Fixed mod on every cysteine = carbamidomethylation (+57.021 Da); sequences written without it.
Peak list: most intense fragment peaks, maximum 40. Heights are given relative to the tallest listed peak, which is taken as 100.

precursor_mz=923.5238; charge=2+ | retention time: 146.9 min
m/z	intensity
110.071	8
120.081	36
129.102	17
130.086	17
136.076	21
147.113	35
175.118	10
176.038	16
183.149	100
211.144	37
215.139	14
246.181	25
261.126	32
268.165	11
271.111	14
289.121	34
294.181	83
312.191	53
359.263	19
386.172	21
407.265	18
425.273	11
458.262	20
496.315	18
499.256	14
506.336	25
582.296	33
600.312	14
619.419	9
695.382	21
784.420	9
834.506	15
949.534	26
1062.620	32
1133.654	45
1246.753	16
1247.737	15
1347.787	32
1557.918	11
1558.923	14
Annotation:
mz,ion
147.11,y1 +K
246.18,y2 +V
359.26,y3 +L
506.34,y4 +F
619.42,y5 +L
834.51,y7 +NT
949.53,y8 +D
1062.62,y9 +L
1133.65,y10 +A
1246.75,y11 +L
1347.79,y12 +T
1557.92,y14 +PI
176.04,b1 +[Formyl]-M[Oxidation]
289.12,b2 +I
386.17,b3 +P
499.26,b4 +I
600.31,b5 +T
784.42,b7 +LA
129.10,y1-H2O
130.09,y1-NH3
271.11,b2-H2O
582.30,b5-H2O
695.38,b6-H2O
261.13,a2
183.15,internal-IP-CO
211.14,internal-IP
215.14,internal-IT
294.18,internal-PIT-H2O
312.19,internal-PIT
425.27,internal-IPIT
496.32,internal-PITLA
120.08,imm. F
1558.92,y14+i
Sequence: [Formyl]-M[Oxidation]IPITLALDNTLFLVK
Confidence: 0.90
Calculated mass: 1845.0322 Da; Precursor error: +0.5 ppm; Intensity explained: 90%; Bond coverage: 14 of 15; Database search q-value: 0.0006; Protein: Aminopeptidase N (Anpep, P97449); Protein positions: 672-687; Species: Mus musculus; Order taken from the database: N10-T11

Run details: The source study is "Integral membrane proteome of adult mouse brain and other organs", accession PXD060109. Source species: Mus musculus. The proteins had been digested by trypsin.